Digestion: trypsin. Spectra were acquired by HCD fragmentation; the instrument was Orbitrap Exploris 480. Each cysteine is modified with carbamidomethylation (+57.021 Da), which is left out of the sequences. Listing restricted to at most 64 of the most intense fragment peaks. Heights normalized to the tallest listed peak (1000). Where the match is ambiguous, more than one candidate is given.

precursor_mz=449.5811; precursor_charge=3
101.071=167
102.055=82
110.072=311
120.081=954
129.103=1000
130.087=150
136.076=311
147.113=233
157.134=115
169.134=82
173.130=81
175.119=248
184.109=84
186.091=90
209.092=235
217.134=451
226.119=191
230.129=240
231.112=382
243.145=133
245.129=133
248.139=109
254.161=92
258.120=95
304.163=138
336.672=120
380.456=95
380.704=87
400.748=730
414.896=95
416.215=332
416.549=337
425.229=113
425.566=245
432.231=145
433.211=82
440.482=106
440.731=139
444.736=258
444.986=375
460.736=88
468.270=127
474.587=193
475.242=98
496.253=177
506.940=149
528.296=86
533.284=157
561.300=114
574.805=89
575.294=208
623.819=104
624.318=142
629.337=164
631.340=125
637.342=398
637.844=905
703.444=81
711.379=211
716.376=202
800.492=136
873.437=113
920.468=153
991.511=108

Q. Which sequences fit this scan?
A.
- NKIAGFSTHLMK, secure

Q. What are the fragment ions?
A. 129.103 y1-H2O | 120.081 Imm-F | 110.072 Imm-H | 147.113 y1 | 716.376 y6 | 226.119 b2-NH3 | 496.253 y9(2+) | 629.337 y5 | 920.468 y8 | 130.087 y1-NH3 | 432.231 y7(2+) | 243.145 b2 | 991.511 y9 | 460.736 y8(2+) | 528.296 y4

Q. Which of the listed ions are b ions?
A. b2.

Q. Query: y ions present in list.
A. y1, y4, y5, y6, y7, y8 and y9.

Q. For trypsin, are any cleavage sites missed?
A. 1 skipped, after K2.

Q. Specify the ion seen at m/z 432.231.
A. The signal at m/z 432.231 corresponds to y7(2+), namely the last 7 residues (FSTHLMK), charge 2+.